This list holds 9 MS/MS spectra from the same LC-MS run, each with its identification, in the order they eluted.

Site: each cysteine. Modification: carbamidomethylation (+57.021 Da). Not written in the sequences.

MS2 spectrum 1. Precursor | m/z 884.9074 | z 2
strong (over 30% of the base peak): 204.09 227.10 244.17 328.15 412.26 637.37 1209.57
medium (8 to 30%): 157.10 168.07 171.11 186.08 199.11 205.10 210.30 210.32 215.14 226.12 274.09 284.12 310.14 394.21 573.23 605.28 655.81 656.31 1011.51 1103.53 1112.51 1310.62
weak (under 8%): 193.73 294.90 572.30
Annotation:
m/z 244.17: y2 +PK
m/z 412.26: y4 +PA
m/z 637.37: y6 +PQ
m/z 1112.51: y11
m/z 1209.57: y12 +P
m/z 605.28: y12^2+
m/z 1310.62: y13 +T
m/z 655.81: y13^2+
m/z 205.10: a2
m/z 171.11: internal TP-CO
m/z 199.11: internal TP
m/z 226.12: internal PQ
m/z 227.10: internal PE
m/z 394.21: internal PQPA
m/z 656.31: y13^2+ isotope
Leading candidate: TMPETPTGDSDPQPAPK
Estimated probability: 90%
Matched intensity: 64%

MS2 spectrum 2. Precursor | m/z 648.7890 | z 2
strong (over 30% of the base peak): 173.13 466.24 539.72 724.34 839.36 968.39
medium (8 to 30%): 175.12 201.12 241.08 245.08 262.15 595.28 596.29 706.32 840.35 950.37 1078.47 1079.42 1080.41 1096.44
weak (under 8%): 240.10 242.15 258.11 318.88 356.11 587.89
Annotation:
m/z 175.12: y1 +R
m/z 262.15: y2 +S
m/z 466.24: y4 +GF
m/z 595.28: y5 +E
m/z 724.34: y6 +E
m/z 839.36: y7 +D
m/z 968.39: y8 +E
m/z 1096.44: y9 +Q
m/z 201.12: b2 +SL
m/z 706.32: y6-H2O
m/z 950.37: y8-H2O
m/z 1079.42: y9-NH3
m/z 539.72: y9-H2O^2+
m/z 173.13: a2
m/z 242.15: internal LQ
m/z 245.08: internal ED
Leading candidate: SLQEDEEGFSR
Estimated probability: 99%
Matched intensity: 84%

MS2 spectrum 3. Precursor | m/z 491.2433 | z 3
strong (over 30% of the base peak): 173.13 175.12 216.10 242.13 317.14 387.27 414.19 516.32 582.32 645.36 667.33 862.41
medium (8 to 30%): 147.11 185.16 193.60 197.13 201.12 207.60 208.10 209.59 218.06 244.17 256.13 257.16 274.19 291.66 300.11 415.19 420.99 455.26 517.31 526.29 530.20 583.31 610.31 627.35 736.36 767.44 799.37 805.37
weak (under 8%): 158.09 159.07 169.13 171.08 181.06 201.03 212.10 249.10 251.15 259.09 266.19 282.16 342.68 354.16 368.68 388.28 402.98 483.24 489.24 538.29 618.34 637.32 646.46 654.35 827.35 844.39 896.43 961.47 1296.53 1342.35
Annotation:
m/z 175.12: y1 +R
m/z 274.19: y2 +V
m/z 387.27: y3 +L
m/z 516.32: y4 +E
m/z 645.36: y5 +E
m/z 805.37: y6 +C
m/z 862.41: y7 +G
m/z 961.47: y8 +V
m/z 317.14: b2 +CR
m/z 159.07: b2^2+
m/z 414.19: b3 +P
m/z 207.60: b3^2+
m/z 256.13: b4^2+ +P
m/z 610.31: b5 +V
m/z 667.33: b6 +G
m/z 827.35: b7 +C
m/z 158.09: y1-NH3
m/z 257.16: y2-NH3
m/z 627.35: y5-H2O
m/z 844.39: y7-H2O
m/z 300.11: b2-NH3
m/z 582.32: a5
m/z 799.37: a7
m/z 736.36: parent^2+
m/z 169.13: internal PV-CO
m/z 197.13: internal PV
m/z 218.06: internal GC
m/z 259.09: internal EE
Leading candidate: CRPPVGCEELVR
Estimated probability: 99%
Matched intensity: 64%

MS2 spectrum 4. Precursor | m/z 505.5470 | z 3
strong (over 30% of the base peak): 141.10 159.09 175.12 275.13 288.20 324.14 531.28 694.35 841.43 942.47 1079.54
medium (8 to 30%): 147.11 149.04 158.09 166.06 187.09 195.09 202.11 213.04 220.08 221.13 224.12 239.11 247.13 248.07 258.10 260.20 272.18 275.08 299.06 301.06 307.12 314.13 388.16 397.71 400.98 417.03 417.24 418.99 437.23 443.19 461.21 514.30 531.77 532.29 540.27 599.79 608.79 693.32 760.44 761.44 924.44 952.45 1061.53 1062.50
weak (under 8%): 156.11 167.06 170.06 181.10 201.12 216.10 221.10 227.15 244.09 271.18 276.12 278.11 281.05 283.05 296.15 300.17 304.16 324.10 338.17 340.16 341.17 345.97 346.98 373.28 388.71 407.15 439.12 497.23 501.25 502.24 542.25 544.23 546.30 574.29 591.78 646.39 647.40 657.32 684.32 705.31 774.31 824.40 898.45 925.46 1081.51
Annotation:
m/z 175.12: y1 +R
m/z 304.16: y2 +E
m/z 417.24: y3 +L
m/z 514.30: y4 +P
m/z 324.10: b2 +YC
m/z 439.12: b3 +D
m/z 158.09: y1-NH3
Leading candidate: YCDMTESNPLER
Estimated probability: 90%
Matched intensity: 7%

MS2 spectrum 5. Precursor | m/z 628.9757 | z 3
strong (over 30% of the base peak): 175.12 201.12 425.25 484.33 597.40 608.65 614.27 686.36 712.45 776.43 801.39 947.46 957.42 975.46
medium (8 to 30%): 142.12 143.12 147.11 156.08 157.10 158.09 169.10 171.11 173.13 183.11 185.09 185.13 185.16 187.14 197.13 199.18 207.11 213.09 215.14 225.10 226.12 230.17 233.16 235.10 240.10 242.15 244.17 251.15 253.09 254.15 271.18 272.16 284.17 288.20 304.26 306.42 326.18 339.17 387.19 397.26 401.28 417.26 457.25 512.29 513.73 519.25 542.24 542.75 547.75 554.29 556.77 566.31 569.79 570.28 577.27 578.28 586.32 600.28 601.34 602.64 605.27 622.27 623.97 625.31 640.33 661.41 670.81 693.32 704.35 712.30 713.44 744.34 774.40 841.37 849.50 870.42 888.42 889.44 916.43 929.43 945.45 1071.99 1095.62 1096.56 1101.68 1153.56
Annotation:
m/z 147.11: y1 +K
m/z 284.17: y2 +H
m/z 397.26: y3 +I
m/z 512.29: y4 +D
m/z 640.33: y6 +GA
m/z 693.32: y13^2+
m/z 215.14: b2 +IT
m/z 272.16: b3 +G
m/z 1153.56: y11-CH4SO
m/z 600.28: y11-H2O^2+
m/z 197.13: b2-H2O
m/z 254.15: b3-H2O
m/z 187.14: a2
m/z 244.17: a3
Leading candidate: ITGLDPAGPM(ox)FEGADIHK
Estimated probability: 90%
Matched intensity: 11%

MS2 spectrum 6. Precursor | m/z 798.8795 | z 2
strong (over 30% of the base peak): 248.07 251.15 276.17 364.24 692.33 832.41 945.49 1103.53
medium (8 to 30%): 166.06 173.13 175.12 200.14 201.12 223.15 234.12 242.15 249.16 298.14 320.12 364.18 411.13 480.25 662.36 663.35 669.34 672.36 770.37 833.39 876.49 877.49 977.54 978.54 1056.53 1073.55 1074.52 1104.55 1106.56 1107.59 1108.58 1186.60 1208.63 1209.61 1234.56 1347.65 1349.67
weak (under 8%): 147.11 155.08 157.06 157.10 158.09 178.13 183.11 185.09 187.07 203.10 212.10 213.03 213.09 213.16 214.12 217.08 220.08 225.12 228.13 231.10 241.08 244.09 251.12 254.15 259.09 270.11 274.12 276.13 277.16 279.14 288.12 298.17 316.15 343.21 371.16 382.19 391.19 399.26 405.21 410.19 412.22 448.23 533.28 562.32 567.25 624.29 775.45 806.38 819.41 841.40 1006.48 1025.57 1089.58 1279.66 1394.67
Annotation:
m/z 175.12: y1 +R
m/z 276.17: y2 +T
m/z 391.19: y3 +D
m/z 672.36: y6 +PAL
m/z 832.41: y7 +C
m/z 945.49: y8 +L
m/z 1073.55: y9 +Q
m/z 1349.67: y11 +YL
m/z 248.07: b2 +SC
m/z 411.13: b3 +Y
m/z 158.09: y1-NH3
m/z 1056.53: y9-NH3
m/z 220.08: a2
m/z 405.21: internal YLQ
Leading candidate: SCYLQLCPALDTR
Estimated probability: 99%
Matched intensity: 24%
Likely also present: IHIMPSLNPDGFEK, 2+, precursor 799.41. Ions: y1 147.11, b2 251.15, b3 364.24, y4 480.25, y6 692.33, y9 1006.48, y10 1103.53

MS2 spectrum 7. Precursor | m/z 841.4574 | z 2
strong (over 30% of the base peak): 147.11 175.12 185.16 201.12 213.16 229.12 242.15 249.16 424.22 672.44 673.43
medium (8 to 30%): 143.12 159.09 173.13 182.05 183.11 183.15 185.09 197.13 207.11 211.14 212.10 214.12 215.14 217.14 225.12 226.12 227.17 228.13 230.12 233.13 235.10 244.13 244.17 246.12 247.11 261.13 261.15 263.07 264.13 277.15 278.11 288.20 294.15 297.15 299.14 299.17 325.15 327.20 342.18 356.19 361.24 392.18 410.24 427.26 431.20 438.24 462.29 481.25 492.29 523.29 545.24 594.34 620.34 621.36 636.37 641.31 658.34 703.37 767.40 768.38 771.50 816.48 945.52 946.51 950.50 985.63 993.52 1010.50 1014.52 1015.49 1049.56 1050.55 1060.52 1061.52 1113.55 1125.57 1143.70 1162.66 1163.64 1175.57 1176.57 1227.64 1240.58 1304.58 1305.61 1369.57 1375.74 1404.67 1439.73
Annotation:
m/z 147.11: y1 +K
m/z 361.24: y3 +TL
m/z 462.29: y4 +T
m/z 672.44: y6 +PL
m/z 771.50: y7 +V
m/z 985.63: y9 +TL
m/z 1143.70: y11 +GT
m/z 277.15: b2 +YL
m/z 392.18: b3 +D
m/z 1010.50: b9
m/z 249.16: a2
Leading candidate: YLDM(ox)GTTLVPLTTLK
Estimated probability: 90%
Matched intensity: 14%

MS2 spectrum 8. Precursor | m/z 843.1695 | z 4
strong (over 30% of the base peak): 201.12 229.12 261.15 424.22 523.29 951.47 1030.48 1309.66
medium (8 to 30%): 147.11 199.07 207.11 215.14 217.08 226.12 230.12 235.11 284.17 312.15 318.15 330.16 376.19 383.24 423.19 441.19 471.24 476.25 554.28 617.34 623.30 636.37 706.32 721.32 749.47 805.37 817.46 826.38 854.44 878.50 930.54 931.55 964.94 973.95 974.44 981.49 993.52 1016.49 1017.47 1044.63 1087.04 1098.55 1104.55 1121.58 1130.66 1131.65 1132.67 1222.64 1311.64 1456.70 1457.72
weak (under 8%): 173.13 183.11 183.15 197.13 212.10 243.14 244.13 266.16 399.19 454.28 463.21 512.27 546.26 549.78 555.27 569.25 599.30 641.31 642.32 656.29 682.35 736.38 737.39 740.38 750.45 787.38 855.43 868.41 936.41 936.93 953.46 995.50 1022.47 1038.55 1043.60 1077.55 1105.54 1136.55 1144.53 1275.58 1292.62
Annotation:
m/z 147.11: y1 +K
m/z 383.24: y3 +HV
m/z 740.38: y6 +EDL
m/z 854.44: y7 +N
m/z 951.47: y8 +P
m/z 476.25: y8^2+
m/z 1098.55: y9 +F
m/z 549.78: y9^2+
m/z 721.32: b7
m/z 868.41: b8 +F
m/z 981.49: b9 +I
m/z 1144.53: b10 +Y
m/z 973.95: b18^2+
m/z 1030.48: b19^2+ +I
m/z 1087.04: b20^2+ +L
m/z 1136.55: b21^2+ +V
m/z 1104.55: y20-H2O^2+
m/z 936.41: b17-H2O^2+
m/z 936.93: b17-NH3^2+
m/z 964.94: b18-H2O^2+
m/z 523.29: internal VFIY
m/z 569.25: internal PNEDL
m/z 706.32: internal PNEDLH
Leading candidate: SGPQDHVFIYFTDHGSTGILVFPNEDLHVK
Estimated probability: 90%
Matched intensity: 25%

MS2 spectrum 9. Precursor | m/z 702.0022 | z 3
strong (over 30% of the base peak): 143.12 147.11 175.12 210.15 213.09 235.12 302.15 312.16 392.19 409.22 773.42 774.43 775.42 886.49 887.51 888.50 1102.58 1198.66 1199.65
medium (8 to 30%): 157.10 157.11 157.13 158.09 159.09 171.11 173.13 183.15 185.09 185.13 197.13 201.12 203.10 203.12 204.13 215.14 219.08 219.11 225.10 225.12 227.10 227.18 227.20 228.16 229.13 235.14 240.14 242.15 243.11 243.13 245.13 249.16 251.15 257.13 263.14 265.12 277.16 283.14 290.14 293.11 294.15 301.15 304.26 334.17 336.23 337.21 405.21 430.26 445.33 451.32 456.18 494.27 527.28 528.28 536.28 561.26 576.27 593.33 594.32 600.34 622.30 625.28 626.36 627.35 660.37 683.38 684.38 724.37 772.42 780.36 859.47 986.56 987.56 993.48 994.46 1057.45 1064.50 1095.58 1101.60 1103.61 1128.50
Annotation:
m/z 147.11: y1 +K
m/z 294.15: y2 +M(ox)
m/z 494.27: y4 +SL
m/z 593.33: y5 +V
m/z 724.37: y6 +M
m/z 1057.45: y9 +SDM
m/z 1128.50: y10 +A
m/z 171.11: b2 +GL
m/z 302.15: b3 +M
m/z 430.26: y4-CH4SO
m/z 660.37: y6-CH4SO
m/z 143.12: a2
Leading candidate: GLMVYANQVASDMMVSLM(ox)K
Estimated probability: 90%
Matched intensity: 13%

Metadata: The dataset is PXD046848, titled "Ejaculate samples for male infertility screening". The sample was sourced from Homo sapiens. Sample details: material: whole ejaculate; clinical group: healthy normozoospermic fertile. Proteins were digested with trypsin. MS used: Q Exactive HF.